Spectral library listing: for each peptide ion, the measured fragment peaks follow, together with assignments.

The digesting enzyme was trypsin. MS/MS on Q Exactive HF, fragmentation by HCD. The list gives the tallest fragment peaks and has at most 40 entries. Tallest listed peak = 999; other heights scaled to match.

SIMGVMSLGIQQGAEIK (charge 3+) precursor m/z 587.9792
120.080:73
129.102:90 y1-H2O
130.086:103 y1-NH3
136.075:53
143.117:97
147.113:123 y1
173.128:999 a2
189.068:130 int MG
201.123:303 b2
257.123:62 int QQ
258.108:83 int GAE
260.196:154 y2
288.137:131 int MGV
297.118:86
357.162:56
368.157:119
371.175:136 b4-H2O
371.225:65 y3-H2O
378.207:81 y7-H2O^2
383.410:54
386.165:48 int QGAE
389.186:49 b4
389.236:53 y3
460.277:60 y4
470.244:131 b5-H2O
496.220:72
497.204:60
517.298:332 y5
545.281:55
628.331:111 y6-NH3
645.361:214 y6
755.403:78 y7-H2O
756.390:272 y7-NH3
773.414:219 y7
886.488:97 y8
926.505:70 y9-NH3
943.522:313 y9
1143.652:79
1221.447:59
1804.349:58
Confidence: 99%

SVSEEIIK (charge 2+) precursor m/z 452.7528
129.103:52 y1-H2O
130.086:38 y1-NH3
147.113:73 y1
159.113:999 a2
175.119:39
187.108:129 b2
187.144:18
189.087:28 int SE-CO
197.128:17
199.072:25 int SE-H2O
201.124:25
215.139:40 int EI-CO
216.098:38
217.082:107 int SE
226.083:16
242.187:14 y2-H2O
243.134:46 int EI
244.093:18
259.092:21 int EE
260.197:116 y2
288.203:49
346.124:295 int SEE
372.178:20 int EEI
373.281:46 y3
417.244:17
431.213:59
441.197:21
459.208:183 int SEEI
502.323:56 y4
529.280:20
544.298:14
546.287:40
547.292:58
572.292:26
631.367:35 y5
659.372:29
660.374:83
662.369:22
718.398:529 y6
799.393:23
Confidence: 99%

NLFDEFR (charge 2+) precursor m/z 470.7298
120.081:243 imm. F
129.102:46
141.102:71
144.003:40
147.112:49
155.117:156
158.092:71 y1-NH3
159.093:50
175.119:144 y1
183.113:258
200.139:944 a2
228.135:127 b2
233.165:77
245.166:42
249.036:40
249.568:38
305.161:81 y2-NH3
313.155:48
322.187:396 y2
331.759:42
353.330:39
362.600:42
392.145:92 int FDE
418.703:54
443.239:49
451.230:409 y3
453.706:92
566.256:446 y4
661.790:46
696.305:48
713.324:999 y5
826.413:81 y6
836.393:223
950.747:46
Confidence: 99%